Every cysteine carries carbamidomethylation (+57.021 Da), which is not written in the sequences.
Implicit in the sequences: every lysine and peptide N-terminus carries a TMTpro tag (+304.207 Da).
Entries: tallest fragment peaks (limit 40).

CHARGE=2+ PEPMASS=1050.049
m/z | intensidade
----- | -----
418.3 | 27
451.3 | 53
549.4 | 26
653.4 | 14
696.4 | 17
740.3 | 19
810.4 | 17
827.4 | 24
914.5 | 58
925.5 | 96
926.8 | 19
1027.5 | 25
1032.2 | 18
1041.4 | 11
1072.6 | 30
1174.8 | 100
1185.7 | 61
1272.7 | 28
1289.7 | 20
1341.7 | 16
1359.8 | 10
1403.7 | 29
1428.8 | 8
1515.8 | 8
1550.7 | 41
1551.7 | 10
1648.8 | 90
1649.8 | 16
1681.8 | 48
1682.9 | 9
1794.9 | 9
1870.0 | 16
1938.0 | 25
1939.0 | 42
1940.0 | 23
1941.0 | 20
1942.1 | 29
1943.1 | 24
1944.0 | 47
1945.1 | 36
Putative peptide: LMFNDFLSSSSDK
How sure: 0.99
Not ruled out: none close
Modifications: only the fixed ones | Monoisotopic mass: 2098.0902 Da | Intensity explained: 74% | Taxon: Mus musculus | Residues the ladder does not order: S11-D12
Identified fragments: [(418.3, "b1"), (451.3, "y1"), (549.4, "b2"), (653.4, "y3"), (696.4, "b3"), (740.3, "y4"), (810.4, "b4 or y5-17"), (827.4, "y5"), (914.5, "y6"), (925.5, "b5"), (1027.5, "y7"), (1072.6, "b6"), (1174.8, "y8"), (1185.7, "b7"), (1272.7, "b8"), (1289.7, "y9"), (1341.7, "b9-18"), (1359.8, "b9"), (1403.7, "y10"), (1428.8, "b10-18"), (1515.8, "b11-18"), (1550.7, "y11"), (1551.7, "y11 isotope"), (1648.8, "b12"), (1649.8, "b12 isotope"), (1681.8, "y12"), (1682.9, "y12 isotope")]

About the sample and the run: Organism(s): Mus musculus. The proteins were cleaved with trypsin. Fragmentation was carried out by CID, with Orbitrap Eclipse as the instrument. Expect fragment mass errors of up to 0.5 m/z.